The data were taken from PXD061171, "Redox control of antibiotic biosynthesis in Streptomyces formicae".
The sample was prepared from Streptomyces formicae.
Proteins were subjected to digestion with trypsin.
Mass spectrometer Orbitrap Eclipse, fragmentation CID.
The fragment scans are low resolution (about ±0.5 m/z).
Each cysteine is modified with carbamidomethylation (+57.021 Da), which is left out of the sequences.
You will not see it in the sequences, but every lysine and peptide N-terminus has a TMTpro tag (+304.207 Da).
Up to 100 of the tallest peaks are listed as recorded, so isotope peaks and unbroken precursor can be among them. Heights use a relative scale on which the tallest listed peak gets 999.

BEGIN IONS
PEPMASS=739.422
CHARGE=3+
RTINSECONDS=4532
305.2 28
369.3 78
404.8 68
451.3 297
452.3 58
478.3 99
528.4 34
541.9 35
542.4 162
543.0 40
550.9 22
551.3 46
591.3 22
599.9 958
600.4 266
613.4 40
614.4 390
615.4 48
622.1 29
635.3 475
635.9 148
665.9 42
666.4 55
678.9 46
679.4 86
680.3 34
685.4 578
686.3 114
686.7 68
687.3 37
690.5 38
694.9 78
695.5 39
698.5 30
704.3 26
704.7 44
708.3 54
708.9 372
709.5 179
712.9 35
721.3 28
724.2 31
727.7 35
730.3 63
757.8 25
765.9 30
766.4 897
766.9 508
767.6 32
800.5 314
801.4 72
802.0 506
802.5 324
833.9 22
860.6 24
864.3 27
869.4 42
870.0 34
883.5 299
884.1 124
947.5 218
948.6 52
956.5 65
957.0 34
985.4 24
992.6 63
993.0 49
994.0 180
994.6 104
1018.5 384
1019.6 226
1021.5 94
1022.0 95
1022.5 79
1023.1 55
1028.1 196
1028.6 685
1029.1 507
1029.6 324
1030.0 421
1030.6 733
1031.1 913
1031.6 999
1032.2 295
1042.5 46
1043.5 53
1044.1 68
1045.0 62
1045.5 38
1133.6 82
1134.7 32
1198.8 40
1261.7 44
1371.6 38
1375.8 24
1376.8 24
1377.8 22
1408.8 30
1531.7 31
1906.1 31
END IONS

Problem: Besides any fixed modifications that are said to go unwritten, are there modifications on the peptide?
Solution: The answer is no.

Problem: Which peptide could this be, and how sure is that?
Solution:
1) KAFQDAFDAYK - secure, 99%

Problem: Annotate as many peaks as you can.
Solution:
b5 2+	599.9
b8 2+	766.4
y3	685.4
b9 2+	802.0
b6 2+	635.3
y2	614.4
y6	1018.5
b7 2+	708.9
y4	800.5
b10 2+	883.5
y1	451.3
y6 13C	1019.6
y5	947.5
b4 2+	542.4
y3 13C	686.3
b3 2+	478.3
y7	1133.6
b1 2+	369.3
y4 13C	801.4
b2 2+	404.8
y1 13C	452.3
y5 13C	948.6
y2 13C	615.4
y8	1261.7
b5	1198.8
y7 13C	1134.7
b8	1531.7
y9	1408.8

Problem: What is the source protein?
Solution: Putative ABC transporter solute-binding protein (KY5_0887c, A0A291Q342), residues 50 to 60.